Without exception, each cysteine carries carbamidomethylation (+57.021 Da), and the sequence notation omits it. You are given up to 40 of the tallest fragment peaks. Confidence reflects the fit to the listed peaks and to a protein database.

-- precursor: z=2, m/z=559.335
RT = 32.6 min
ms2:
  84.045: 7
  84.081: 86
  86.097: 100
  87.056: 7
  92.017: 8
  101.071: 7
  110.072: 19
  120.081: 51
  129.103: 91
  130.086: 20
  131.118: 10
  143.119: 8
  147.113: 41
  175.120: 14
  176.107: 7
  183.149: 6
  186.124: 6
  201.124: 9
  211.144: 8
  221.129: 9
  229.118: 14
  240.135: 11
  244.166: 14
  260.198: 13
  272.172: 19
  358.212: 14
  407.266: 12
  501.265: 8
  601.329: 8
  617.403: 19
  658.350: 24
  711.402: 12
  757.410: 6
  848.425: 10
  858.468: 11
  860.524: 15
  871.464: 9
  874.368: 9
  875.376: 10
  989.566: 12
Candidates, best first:
1. KEGSVPIFIK - very strong
Modified residues: none
Elemental formula: C53H88N12O14
Monoisotopic mass: 1116.6543 Da
Explained intensity: 70%
Fragment assignments: [(84.045, "imm(E-H2O)"), (84.081, "imm(K-NH3)"), (86.097, "imm(L/I)"), (120.081, "imm(F)"), (129.103, "y1-H2O"), (130.086, "y1-NH3"), (147.113, "y1"), (183.149, "int. PI-CO"), (211.144, "int. PI"), (240.135, "b2-H2O"), (260.198, "y2"), (358.212, "int. PIF"), (407.266, "y3"), (501.265, "b5"), (617.403, "y5"), (711.402, "b7"), (858.468, "b8"), (860.524, "y8"), (989.566, "y9")]

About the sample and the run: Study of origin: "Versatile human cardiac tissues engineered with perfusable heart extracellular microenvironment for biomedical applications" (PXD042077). The sample was taken from Sus scrofa domesticus. Recorded for this sample: material: decellularized heart extracellular matrix hydrogel. The enzyme used for digestion was trypsin. The instrument in this experiment was Q Exactive HF; ions were fragmented by HCD.